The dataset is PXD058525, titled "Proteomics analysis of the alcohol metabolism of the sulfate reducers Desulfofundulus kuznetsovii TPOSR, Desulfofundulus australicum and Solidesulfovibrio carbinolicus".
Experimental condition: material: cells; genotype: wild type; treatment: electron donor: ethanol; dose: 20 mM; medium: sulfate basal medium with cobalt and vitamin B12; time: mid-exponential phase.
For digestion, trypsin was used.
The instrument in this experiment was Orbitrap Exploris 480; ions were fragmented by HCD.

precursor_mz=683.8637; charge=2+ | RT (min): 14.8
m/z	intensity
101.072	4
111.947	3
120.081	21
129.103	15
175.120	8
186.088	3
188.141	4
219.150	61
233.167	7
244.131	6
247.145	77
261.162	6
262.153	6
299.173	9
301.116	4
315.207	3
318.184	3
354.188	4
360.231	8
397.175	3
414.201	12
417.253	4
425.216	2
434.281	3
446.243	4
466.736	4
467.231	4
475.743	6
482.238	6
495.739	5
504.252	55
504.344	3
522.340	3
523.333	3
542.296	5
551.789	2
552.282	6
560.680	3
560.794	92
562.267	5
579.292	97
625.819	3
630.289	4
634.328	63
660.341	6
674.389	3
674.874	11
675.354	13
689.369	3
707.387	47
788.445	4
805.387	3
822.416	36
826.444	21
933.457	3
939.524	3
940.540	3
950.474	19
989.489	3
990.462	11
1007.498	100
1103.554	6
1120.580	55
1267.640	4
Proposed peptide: VFLGQDKPGYSR [0.99]
Modifications: none
Elemental formula: C62H95N17O18
Precursor error: +6.4 ppm
Bonds covered: 11 of 11
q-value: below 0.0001
Protein match: Alanine--tRNA ligase (alaS, A0A4P6HHZ8)
What each peak is:
175.120: y1
262.153: y2
425.216: y3
482.238: y4
579.292: y5
707.387: y6
822.416: y7
950.474: y8
475.743: y8^2
1007.498: y9
504.252: y9^2
1120.580: y10
560.794: y10^2
1267.640: y11
634.328: y11^2
247.145: b2
360.231: b3
417.253: b4
660.341: b6
562.267: y5-NH3
805.387: y7-NH3
466.736: y8-H2O^2
467.231: y8-NH3^2
989.489: y9-H2O
990.462: y9-NH3
495.739: y9-NH3^2
1103.554: y10-NH3
551.789: y10-H2O^2
552.282: y10-NH3^2
625.819: y11-NH3^2
219.150: a2
675.354: p-NH3^2
186.088: int GQ
233.167: int FL-CO
244.131: int DK
261.162: int FL
299.173: int LGQ
301.116: int GQD
318.184: int FLG
414.201: int LGQD
446.243: int FLGQ
101.072: immonium Q
120.081: immonium F